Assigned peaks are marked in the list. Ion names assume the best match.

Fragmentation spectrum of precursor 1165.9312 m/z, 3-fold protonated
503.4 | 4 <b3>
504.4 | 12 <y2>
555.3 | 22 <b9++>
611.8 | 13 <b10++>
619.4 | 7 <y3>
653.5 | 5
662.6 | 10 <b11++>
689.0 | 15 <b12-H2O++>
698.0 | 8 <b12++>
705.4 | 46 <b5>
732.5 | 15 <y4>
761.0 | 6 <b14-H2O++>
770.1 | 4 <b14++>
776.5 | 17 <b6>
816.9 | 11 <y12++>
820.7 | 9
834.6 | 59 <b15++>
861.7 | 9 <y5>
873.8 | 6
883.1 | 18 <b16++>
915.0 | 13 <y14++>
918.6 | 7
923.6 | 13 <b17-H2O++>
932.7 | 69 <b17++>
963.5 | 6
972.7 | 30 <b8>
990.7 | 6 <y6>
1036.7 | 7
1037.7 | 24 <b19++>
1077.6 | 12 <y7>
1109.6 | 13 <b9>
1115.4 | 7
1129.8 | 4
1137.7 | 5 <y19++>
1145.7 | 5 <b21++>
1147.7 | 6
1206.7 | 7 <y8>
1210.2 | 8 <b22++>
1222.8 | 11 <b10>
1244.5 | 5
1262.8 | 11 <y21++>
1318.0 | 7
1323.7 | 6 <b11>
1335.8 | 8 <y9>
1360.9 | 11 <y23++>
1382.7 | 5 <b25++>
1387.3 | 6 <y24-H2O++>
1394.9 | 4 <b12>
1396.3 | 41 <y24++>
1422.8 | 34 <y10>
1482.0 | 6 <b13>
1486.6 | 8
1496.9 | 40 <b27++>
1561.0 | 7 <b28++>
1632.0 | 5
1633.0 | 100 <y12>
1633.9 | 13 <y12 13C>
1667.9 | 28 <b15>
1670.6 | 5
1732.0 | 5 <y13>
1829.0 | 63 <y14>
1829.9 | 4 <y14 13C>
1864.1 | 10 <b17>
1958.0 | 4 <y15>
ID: (tmt)-SSVSDAPVHITASGEPVPISEESEELDQK(tmt)
ID confidence: high
Competing matches: nothing close
Molecular formula: C144[13C]8H245N35[15N]2O56 | Explained intensity: 91% | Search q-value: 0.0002 | Order taken from the database: S1-V3, S4-D5, P7-V8, P18-I19

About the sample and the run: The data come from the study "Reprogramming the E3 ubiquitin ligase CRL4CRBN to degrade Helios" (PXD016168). The analysed material came from Homo sapiens. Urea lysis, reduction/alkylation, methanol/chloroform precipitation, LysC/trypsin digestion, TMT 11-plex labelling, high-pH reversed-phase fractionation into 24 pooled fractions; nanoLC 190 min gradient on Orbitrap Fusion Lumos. Sample conditions: run type: fraction series; strain: Jurkat; material: cells; health: T-cell acute lymphoblastic leukemia cell line; time: 4 hours; tmt channels: vehicle (DMSO) x3, ALV1 1 µM, ALV2 1 µM; fraction: 18. Proteins were proteolysed with trypsin. Acquisition: CID on Orbitrap Fusion Lumos. Expect fragment mass errors of up to 0.5 m/z.